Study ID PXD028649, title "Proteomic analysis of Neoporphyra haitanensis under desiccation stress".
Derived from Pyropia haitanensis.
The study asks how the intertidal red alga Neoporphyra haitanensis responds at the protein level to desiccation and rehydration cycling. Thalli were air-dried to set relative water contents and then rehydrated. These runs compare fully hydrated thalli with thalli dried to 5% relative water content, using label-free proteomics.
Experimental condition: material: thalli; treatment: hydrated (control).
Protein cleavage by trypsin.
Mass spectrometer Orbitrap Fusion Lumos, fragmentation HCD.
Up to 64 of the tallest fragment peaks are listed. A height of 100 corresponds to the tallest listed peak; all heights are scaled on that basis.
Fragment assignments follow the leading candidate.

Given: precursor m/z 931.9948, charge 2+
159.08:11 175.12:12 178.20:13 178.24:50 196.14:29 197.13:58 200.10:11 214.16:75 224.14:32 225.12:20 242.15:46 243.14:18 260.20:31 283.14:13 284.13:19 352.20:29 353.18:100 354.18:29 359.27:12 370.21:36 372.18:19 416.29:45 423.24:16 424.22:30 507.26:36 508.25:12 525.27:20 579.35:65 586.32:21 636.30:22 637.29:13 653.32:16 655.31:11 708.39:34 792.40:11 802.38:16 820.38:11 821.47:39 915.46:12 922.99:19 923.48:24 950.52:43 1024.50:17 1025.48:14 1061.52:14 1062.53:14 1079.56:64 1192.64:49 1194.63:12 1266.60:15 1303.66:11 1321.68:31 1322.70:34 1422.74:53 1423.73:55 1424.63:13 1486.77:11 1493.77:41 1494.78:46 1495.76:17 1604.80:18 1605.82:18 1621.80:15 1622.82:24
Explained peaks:
mz,ion
200.10,int. QA
214.16,a2
224.14,b2-H2O
225.12,b2-NH3
242.15,b2
260.20,y2
352.20,b3-H2O
353.18,b3-NH3
359.27,y3
370.21,b3
372.18,int. ELE
416.29,y4
423.24,b4-H2O
424.22,b4-NH3
525.27,b5-NH3
579.35,y5
653.32,b6-H2O
708.39,y6
821.47,y7
922.99,precursor-H2O++
923.48,precursor-NH3++
950.52,y8
1024.50,b9-H2O
1025.48,b9-NH3
1062.53,y9-NH3
1079.56,y9
1192.64,y10
1266.60,b11-H2O
1303.66,y11-H2O
1321.68,y11
1422.74,y12
1493.77,y13
1494.78,y13 M+1
1604.80,y14-NH3
Proposed peptide: QLQATELEELEYGVIK
Conf.: secure
Also possible: nothing close
Mods: none | Chemical formula: C83H135N19O29 | Theoretical neutral mass: 1861.9673 Da | Matched intensity: 64% | Source protein: Uncharacterized protein (I4F81_001003, A0ACC3BKF2) | Observed mass: 1861.975 Da | Residues the ladder does not order: Q1-L2, I15-K16